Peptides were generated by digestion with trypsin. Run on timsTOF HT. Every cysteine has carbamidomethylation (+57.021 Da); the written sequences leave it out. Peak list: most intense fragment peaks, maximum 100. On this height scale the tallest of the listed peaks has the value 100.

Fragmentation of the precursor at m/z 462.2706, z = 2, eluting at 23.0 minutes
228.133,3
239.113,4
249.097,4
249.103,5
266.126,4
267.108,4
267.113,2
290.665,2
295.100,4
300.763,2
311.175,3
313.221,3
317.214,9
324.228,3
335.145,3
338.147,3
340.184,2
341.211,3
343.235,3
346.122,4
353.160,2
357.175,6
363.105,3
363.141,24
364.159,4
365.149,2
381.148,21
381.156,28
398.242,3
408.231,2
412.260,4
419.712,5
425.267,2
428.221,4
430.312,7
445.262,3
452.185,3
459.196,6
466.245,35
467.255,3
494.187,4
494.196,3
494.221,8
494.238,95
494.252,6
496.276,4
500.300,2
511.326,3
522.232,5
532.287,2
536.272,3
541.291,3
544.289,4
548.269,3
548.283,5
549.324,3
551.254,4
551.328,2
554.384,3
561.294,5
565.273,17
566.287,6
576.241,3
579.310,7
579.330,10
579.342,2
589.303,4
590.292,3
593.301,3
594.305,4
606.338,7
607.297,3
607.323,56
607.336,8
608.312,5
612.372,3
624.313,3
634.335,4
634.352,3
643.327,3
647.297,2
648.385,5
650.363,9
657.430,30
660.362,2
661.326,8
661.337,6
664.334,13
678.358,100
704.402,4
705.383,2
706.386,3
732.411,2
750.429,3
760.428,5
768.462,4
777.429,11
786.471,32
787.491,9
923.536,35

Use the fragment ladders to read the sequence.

Since the precursor at m/z 462.2706 has charge 2+, its neutral mass is 922.527 Da.

Take water plus a proton (19.018) as the start and read the y series from the C-terminus:
y(n) 317.214: +298.196 = unidentified residues
y(n) 657.430: +340.216 = unidentified residues
y(n) 786.471: +129.041 = E
Whole peptide (MH+) minus the last y ion: 137.06 = H

b ladder from the N-terminus, baseline proton = 1.007:
b2 267.108: +266.101 = a gap that could be E + H
b3 381.148: +114.040 = N
b4 494.238: +113.090 = L/I
b5 607.323: +113.085 = L/I
b6 678.358: +71.035 = A
b7 777.429: +99.071 = V
Remaining mass between the last b ion and MH+ - H2O: 128.09 = K

It matches HENLIAVK, which is 922.524 Da by calculation. Note that the steps do not separate L from I.

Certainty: confident
Peak identities:
mz,ion
678.358,b6
494.238,b4
607.323,b5
923.536,precursor
466.245,a4
786.471,y7
657.430,y6
363.141,b3-H2O
381.148,b3
777.429,b7
317.214,y3
650.363,a6
661.326,b6-NH3
357.175,internal-ENL
267.108,b2
768.462,y7-H2O
249.097,b2-H2O
589.303,b5-H2O
239.113,a2
228.133,internal-NL
590.292,b5-NH3
353.160,a3